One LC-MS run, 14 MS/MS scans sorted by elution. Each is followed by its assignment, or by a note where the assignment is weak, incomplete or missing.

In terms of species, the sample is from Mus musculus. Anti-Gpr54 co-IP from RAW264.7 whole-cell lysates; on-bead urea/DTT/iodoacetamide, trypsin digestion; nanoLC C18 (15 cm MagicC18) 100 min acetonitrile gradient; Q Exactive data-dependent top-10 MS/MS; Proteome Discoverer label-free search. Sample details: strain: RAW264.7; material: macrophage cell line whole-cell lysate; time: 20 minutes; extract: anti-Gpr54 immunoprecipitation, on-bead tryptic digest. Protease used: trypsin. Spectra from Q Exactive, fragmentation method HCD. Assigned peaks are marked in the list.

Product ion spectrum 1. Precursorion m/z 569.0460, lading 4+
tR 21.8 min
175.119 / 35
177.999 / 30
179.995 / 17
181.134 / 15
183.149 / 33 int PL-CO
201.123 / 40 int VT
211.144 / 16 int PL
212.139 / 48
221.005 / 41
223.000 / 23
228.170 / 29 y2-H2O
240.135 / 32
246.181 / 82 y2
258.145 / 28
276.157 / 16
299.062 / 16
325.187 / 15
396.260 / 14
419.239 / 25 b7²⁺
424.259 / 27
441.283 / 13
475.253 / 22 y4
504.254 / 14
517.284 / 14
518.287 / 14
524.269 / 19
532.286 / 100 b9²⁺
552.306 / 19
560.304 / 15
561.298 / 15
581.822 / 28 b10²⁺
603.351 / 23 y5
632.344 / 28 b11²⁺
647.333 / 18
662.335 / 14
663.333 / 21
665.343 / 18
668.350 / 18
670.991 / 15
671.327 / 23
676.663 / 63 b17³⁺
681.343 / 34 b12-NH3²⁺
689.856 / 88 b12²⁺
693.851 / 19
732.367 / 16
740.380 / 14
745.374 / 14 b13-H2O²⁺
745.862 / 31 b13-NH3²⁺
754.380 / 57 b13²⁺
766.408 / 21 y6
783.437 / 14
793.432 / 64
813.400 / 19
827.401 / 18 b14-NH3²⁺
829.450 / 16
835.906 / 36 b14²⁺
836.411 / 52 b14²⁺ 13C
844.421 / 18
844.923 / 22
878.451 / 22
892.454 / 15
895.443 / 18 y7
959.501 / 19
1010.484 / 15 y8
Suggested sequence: [+43.0058]-RSPSRPLPEVTDEYKNDVK
Chance of being right: 45%
Not ruled out: something unlisted (confidence 55%)

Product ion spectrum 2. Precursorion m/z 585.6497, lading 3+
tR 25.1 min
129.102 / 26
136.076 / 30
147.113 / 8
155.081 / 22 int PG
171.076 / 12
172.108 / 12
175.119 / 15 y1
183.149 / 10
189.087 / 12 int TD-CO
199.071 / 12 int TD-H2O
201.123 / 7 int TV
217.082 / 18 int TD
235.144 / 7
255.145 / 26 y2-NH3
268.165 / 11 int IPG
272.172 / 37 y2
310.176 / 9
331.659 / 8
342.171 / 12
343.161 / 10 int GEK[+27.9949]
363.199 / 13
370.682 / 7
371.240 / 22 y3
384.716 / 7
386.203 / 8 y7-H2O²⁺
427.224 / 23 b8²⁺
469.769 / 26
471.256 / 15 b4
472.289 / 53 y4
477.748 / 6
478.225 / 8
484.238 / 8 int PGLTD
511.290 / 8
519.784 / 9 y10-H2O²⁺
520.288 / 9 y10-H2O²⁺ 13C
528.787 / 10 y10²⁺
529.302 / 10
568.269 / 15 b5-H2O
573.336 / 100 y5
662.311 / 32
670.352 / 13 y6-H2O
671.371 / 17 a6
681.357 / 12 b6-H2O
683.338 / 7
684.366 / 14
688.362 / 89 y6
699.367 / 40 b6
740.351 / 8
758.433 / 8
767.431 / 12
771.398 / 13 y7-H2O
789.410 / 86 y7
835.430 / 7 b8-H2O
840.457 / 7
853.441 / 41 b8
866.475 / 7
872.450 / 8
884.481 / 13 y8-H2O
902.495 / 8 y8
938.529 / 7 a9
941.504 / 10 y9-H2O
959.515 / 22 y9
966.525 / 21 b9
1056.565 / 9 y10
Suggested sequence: KGEK[+27.9949]DIPGLTDTTVPR
Chance of being right: 55%
Not ruled out: [+27.9949]-KGEKDIPGLTDTTVPR (confidence 25%); K[+27.9949]GEKDIPGLTDTTVPR (confidence 10%)
The site of the modification is ambiguous.

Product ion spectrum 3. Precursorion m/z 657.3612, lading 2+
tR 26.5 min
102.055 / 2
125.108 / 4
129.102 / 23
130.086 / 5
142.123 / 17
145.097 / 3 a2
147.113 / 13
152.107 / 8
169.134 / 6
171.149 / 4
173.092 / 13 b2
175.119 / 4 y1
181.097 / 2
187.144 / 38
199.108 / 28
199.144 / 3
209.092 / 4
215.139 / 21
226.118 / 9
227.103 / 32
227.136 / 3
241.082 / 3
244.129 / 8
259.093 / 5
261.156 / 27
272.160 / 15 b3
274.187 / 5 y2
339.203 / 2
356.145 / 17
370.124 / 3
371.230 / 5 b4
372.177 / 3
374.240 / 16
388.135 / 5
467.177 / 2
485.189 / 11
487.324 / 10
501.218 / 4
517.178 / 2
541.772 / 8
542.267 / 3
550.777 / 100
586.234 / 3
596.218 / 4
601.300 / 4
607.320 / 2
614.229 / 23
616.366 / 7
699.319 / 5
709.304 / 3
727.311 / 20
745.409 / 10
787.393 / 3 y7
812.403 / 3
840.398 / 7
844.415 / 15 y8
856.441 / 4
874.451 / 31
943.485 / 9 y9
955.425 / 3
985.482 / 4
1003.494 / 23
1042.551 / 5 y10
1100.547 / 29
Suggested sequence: TAVVVGTVTD[-18.0106]DVR
Chance of being right: 15%
Not ruled out: TAVVVGTVTDD[-18.0106]VR (confidence 15%); TAVVVGT[-18.0106]VTDDVR (confidence 5%); TAVVVGTVT[-18.0106]DDVR (confidence 5%); something unlisted (confidence 60%)
The site of the modification is ambiguous.

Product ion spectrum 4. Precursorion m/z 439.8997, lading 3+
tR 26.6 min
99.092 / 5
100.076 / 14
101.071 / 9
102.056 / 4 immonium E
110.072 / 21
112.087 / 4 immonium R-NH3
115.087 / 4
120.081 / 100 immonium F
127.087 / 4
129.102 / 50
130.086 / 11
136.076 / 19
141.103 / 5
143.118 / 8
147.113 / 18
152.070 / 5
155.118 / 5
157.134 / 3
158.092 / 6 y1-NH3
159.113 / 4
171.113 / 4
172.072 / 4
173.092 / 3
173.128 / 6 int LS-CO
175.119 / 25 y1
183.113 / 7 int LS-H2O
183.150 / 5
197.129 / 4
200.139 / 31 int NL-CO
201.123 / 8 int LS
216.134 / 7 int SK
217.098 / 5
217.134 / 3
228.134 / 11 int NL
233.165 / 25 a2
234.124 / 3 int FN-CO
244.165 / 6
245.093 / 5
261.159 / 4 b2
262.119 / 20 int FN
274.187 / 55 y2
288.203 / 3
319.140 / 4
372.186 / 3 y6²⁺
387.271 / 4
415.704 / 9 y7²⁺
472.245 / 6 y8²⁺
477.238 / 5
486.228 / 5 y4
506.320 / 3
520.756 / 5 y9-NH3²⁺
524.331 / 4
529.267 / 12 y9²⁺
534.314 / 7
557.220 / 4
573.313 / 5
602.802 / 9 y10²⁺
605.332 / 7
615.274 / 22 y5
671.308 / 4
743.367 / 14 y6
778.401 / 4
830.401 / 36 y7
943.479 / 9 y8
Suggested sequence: LFNLSKED[-18.0106]DVR
Chance of being right: 45%
Not ruled out: LFNLSKEDD[-18.0106]VR (confidence 45%)
The site of the modification is ambiguous.

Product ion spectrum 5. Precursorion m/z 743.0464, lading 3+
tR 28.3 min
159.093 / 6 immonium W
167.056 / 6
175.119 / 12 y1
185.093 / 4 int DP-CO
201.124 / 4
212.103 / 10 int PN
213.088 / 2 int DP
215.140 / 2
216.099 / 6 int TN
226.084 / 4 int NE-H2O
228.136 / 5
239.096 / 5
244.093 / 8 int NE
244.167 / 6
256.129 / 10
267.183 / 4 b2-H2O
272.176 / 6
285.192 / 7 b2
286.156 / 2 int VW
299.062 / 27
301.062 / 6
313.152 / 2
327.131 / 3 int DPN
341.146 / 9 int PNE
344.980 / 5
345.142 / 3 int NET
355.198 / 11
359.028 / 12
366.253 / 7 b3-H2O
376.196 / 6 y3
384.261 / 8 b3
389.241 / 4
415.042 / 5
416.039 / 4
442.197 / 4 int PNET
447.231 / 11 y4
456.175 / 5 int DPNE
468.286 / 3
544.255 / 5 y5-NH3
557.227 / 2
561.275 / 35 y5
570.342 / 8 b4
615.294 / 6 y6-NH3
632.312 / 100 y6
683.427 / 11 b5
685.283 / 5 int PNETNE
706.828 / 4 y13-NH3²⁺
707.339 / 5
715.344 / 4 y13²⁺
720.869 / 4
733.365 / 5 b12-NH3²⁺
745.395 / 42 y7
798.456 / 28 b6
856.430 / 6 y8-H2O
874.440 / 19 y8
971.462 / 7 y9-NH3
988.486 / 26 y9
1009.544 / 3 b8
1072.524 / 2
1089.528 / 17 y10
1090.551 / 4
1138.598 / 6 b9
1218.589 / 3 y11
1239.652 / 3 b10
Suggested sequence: KK[+27.9949]VWLDPNETNEIANANSR
Chance of being right: 65%
Not ruled out: [+27.9949]-KKVWLDPNETNEIANANSR (confidence 15%); K[+27.9949]KVWLDPNETNEIANANSR (confidence 5%)
The site of the modification is ambiguous.

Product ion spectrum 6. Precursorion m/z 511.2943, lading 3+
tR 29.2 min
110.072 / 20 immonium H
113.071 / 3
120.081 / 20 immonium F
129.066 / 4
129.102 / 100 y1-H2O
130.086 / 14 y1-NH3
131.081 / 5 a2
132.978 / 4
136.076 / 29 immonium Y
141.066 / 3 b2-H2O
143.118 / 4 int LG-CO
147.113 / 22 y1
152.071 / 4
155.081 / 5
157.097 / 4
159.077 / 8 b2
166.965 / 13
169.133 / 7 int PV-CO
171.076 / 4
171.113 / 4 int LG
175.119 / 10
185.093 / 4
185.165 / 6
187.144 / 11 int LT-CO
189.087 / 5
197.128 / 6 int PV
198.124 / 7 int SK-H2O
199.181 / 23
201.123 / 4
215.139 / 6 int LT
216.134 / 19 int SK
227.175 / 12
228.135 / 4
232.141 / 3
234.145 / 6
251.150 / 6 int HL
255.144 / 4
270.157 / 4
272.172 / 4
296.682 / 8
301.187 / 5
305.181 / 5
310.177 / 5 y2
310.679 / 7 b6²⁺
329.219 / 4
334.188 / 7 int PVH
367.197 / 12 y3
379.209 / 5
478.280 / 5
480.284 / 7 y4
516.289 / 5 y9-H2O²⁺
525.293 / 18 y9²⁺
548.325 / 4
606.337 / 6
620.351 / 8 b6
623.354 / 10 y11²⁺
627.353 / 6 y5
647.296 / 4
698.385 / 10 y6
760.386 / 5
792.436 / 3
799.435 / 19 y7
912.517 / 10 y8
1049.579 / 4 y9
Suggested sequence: ASKPVHLTAFLGYK
Chance of being right: 99%
Precursor error: +3.4 ppm
Bonds covered: 11 of 13
Peptide ends: one end was not made by the enzyme

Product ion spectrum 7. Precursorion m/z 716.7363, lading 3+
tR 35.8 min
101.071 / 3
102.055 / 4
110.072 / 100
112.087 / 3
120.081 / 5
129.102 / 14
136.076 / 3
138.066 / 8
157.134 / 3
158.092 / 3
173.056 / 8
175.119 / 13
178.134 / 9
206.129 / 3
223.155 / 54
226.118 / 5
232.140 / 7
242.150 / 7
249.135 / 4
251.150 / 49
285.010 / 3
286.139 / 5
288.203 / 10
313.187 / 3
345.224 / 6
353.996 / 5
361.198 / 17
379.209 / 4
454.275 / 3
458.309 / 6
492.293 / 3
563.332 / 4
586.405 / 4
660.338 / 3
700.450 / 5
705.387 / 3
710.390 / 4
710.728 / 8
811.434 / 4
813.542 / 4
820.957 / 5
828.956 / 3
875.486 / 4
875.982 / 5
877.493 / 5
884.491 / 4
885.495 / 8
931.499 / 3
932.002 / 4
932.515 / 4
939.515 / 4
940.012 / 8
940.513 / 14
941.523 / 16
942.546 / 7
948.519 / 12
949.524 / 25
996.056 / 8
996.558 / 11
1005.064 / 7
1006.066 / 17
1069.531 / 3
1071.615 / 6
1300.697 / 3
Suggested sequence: no confident match

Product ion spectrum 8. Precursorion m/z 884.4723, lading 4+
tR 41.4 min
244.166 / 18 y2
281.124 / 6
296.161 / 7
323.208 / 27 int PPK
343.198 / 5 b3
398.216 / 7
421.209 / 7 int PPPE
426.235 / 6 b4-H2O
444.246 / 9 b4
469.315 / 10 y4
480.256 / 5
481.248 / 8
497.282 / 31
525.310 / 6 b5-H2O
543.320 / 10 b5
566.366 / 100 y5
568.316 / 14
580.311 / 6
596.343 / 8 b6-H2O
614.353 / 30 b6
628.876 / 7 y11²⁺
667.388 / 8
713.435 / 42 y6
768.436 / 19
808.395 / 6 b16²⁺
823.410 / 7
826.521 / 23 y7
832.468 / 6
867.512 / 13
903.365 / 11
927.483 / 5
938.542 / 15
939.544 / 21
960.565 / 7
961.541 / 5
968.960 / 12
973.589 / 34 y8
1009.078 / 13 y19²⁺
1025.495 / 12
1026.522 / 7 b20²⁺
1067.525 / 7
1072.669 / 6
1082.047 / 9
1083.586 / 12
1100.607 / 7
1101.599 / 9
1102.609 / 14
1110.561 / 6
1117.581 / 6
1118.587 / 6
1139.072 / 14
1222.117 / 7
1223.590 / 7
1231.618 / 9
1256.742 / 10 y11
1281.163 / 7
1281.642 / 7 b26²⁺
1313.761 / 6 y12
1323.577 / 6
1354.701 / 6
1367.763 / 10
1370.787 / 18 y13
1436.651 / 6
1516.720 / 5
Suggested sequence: VDKTVAPSTCSKPTCPPPELLGGPSVFIFPPKPK
Chance of being right: 99%
Precursor error: -1.8 ppm
Bonds covered: 16 of 33

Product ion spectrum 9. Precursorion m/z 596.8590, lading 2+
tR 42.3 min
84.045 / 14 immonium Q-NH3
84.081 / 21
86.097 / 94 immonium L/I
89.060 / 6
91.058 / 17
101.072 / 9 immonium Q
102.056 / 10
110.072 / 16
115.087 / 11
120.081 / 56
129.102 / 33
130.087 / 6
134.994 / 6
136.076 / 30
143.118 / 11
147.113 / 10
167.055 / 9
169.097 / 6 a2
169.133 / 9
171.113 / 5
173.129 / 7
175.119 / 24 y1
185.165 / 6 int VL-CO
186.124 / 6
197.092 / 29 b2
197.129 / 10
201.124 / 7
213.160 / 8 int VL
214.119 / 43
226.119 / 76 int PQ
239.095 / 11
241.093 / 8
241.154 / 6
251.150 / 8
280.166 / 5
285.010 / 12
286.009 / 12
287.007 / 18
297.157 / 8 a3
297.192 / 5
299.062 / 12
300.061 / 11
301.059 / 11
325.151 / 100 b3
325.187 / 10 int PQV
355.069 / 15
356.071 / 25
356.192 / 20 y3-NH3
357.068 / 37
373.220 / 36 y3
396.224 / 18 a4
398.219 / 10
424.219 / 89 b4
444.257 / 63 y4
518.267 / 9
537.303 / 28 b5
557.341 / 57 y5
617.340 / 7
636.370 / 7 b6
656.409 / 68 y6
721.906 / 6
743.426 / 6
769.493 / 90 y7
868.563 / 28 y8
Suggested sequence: [+27.9949]-APQVLVLAPTR
Chance of being right: 90%
Precursor error: +4.9 ppm
Bonds covered: 8 of 10

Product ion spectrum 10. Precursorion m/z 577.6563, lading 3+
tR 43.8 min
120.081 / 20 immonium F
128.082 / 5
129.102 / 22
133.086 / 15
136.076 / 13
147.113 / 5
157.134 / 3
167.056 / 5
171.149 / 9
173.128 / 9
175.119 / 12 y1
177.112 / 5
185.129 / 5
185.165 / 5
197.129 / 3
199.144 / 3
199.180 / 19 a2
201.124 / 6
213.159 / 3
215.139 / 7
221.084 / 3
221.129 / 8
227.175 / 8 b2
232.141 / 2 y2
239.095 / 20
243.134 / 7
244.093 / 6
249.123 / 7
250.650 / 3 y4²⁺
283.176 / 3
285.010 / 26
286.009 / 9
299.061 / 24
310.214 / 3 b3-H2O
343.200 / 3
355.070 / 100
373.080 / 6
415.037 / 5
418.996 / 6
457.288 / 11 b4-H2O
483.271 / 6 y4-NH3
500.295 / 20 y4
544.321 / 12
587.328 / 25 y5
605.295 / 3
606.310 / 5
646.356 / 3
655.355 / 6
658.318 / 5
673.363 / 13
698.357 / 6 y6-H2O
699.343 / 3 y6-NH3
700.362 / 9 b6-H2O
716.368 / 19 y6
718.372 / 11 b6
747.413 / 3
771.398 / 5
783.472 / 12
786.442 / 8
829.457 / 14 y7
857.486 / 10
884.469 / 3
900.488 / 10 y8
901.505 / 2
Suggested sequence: ILTFDQLALESPK[+43.0058]GR
Chance of being right: 90%
Precursor error: +6.2 ppm
Bonds covered: 9 of 14

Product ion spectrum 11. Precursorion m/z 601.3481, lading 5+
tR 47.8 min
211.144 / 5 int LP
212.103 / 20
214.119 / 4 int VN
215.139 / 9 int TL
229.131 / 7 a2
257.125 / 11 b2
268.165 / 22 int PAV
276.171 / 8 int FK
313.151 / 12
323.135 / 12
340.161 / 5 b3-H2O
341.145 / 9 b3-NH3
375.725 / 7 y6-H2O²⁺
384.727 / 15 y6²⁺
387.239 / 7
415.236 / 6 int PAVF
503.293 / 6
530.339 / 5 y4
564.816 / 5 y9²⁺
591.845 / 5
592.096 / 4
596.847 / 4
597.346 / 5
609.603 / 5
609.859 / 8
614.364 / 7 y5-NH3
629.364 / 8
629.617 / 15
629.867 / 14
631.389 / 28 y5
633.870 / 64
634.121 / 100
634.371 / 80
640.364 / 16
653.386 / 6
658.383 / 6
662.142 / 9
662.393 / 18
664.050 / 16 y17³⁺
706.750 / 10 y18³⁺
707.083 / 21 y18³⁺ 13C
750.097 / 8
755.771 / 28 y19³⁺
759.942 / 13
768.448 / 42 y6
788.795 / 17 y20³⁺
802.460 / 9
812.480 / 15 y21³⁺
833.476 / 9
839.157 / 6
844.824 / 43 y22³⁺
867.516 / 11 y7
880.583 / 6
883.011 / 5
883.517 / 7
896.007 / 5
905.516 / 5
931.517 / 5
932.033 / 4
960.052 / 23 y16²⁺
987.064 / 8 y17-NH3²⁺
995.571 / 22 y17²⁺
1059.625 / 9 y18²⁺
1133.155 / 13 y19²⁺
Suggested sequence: [+43.0058]-NVTLPAVFKAPIRPDIVNFVHTNLRK
Chance of being right: 70%
Not ruled out: something unlisted (confidence 30%)

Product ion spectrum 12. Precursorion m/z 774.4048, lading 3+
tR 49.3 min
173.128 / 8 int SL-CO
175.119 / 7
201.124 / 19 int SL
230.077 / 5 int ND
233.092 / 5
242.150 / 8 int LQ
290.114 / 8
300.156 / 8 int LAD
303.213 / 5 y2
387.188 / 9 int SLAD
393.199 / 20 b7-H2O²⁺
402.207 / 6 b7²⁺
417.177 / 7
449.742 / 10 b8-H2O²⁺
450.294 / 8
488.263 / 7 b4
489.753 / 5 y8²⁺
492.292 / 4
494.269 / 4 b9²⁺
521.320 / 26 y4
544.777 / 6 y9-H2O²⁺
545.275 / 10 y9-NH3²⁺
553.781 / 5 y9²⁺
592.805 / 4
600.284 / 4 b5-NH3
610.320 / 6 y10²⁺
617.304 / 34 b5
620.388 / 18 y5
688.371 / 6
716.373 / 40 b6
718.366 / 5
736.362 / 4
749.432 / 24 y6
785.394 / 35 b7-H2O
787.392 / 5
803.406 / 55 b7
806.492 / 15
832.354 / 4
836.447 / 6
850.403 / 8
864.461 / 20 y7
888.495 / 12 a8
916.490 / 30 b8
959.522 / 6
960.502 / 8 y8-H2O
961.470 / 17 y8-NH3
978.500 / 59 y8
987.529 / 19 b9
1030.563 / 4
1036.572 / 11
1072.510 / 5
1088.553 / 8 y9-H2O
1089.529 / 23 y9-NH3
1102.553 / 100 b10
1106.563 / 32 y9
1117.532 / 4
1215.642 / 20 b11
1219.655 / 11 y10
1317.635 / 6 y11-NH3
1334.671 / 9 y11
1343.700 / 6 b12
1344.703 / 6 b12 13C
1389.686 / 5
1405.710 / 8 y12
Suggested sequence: [+27.9949]-GRVFEVSLADLQNDEVAFRK
Chance of being right: 80%
Not ruled out: something unlisted (confidence 20%)

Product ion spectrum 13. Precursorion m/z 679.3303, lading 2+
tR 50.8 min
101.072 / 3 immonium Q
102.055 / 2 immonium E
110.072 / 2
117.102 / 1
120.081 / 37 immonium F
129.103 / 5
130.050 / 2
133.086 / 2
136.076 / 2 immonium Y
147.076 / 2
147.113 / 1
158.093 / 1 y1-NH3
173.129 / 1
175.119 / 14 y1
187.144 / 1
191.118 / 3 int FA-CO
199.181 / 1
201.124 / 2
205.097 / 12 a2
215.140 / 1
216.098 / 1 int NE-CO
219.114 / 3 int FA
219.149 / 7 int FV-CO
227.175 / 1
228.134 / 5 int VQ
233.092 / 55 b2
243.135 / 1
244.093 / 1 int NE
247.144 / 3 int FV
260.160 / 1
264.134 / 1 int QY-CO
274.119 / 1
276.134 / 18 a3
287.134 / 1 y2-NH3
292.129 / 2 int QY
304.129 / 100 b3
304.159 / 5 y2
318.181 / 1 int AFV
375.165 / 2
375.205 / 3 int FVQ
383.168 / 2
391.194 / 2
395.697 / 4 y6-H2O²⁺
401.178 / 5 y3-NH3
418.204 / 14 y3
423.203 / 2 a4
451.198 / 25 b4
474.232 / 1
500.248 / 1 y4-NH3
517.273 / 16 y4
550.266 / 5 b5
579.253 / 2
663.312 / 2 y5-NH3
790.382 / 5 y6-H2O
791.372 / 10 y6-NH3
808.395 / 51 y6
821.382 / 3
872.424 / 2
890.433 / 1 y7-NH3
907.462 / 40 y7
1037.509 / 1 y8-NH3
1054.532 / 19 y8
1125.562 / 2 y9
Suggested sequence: [+27.9949]-GFAFVQYVNER
Chance of being right: 90%
Precursor error: -0.1 ppm
Bonds covered: 8 of 10

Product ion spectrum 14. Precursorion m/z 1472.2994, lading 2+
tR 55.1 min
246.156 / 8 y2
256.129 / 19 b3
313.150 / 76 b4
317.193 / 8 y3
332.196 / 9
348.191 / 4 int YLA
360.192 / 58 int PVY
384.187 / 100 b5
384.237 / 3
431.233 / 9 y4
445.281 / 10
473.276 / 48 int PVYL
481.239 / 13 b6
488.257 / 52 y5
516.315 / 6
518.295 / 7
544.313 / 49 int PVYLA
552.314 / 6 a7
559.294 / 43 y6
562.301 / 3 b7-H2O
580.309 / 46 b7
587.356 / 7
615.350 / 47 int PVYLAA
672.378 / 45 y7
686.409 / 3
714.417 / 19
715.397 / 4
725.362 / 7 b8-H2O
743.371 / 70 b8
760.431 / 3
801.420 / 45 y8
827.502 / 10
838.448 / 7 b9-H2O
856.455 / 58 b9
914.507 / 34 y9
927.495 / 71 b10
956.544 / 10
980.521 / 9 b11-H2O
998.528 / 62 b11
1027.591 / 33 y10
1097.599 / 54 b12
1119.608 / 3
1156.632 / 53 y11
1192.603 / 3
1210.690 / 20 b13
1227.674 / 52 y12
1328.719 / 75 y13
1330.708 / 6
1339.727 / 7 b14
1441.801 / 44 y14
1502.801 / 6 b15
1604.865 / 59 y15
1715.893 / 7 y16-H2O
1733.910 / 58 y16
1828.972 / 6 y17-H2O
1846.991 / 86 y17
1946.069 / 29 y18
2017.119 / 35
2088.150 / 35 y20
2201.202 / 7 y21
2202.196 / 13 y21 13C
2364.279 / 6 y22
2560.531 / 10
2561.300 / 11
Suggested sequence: [+27.9949]-VGAGAPVYLAAVLEYLTAEILELAGNAAR
Chance of being right: 90%
Precursor error: +3.0 ppm
Bonds covered: 25 of 28